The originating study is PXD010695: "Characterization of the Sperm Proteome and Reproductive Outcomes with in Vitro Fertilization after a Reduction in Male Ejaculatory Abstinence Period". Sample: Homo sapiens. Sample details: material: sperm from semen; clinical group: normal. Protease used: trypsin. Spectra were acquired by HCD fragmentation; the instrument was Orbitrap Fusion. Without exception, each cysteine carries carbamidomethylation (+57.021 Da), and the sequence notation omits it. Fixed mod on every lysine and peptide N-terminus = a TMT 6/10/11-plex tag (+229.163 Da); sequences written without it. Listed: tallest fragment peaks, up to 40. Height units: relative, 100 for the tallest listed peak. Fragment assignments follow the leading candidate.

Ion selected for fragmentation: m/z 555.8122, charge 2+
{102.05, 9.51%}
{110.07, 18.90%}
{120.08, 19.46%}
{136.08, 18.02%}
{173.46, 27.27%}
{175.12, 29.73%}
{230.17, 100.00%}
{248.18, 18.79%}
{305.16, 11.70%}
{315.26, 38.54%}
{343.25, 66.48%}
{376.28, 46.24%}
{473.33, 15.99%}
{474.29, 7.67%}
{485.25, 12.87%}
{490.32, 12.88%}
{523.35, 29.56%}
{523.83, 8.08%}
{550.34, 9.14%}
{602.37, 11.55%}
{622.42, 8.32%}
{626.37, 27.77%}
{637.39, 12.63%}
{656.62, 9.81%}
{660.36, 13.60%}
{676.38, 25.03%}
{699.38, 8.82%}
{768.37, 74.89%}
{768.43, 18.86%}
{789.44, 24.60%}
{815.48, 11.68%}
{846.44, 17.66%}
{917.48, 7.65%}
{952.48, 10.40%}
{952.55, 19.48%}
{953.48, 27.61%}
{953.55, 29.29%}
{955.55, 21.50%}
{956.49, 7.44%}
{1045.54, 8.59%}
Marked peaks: 175.12 y(1) +R, 485.25 y(3) +YF, 768.37 y(6) +PGE, 343.25 b(1) +L, 626.37 b(4) +PGE, 789.44 b(5) +Y, 305.16 y(2)-NH3, 315.26 a(1), 102.05 Imm-E, 120.08 Imm-F, 136.08 Imm-Y, 230.17 whole tag
Proposed sequence: LPGEYFR [medium, 80%]
Observed mass: 1109.610 Da
Likely co-fragmented peptide: SLEGTEAQVFK [z=3] - 376.28 y(1), 523.35 y(2), 622.42 y(3), 846.44 b(6), 917.48 b(7), 1045.54 b(8)